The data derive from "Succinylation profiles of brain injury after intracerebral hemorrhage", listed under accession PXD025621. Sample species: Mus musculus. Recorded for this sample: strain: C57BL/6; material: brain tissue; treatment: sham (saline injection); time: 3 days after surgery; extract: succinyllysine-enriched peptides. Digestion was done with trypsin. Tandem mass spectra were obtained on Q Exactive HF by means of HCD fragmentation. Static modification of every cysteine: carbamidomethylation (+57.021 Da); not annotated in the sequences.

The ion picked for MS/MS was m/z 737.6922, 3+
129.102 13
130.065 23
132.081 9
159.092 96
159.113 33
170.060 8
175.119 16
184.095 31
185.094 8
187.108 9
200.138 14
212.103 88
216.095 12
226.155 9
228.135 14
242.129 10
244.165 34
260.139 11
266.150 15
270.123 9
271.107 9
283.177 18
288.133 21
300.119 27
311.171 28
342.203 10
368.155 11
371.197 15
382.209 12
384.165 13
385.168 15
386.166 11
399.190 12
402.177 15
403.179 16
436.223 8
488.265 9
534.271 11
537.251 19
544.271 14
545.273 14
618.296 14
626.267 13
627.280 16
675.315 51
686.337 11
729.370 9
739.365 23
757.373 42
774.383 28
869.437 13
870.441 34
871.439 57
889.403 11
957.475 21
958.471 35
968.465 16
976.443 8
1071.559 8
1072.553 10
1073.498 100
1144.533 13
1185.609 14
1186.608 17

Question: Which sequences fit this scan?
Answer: IK[Succinyl]TDGAAPNVAPSDVGGGGGTNR (prob. 0.99)

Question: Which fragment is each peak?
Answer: 175.119 (y1); 300.119 (int. PSD); 311.171 (int. PNV); 342.203 (b2); 382.209 (int. APNV); 399.190 (int. PSDV); 534.271 (b10++); 537.251 (y12++); 618.296 (y7); 675.315 (y8); 686.337 (b6); 739.365 (b7-H2O); 757.373 (b7); 774.383 (y9); 889.403 (y10); 968.465 (b9); 976.443 (y11); 1073.498 (y12); 1144.533 (y13)

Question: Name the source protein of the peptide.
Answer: Contactin-1 (Cntn1, P12960), residues 701 to 723.

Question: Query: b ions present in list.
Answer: b2, b6, b7, b9 and b10.

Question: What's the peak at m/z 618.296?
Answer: The signal at m/z 618.296 corresponds to y7, namely the last 7 residues (GGGGTNR), charge 1+.

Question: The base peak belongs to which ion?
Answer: The peak at m/z 1073.498 comes from y12, that is, the last 12 residues (PSDVGGGGGTNR), charge 1+.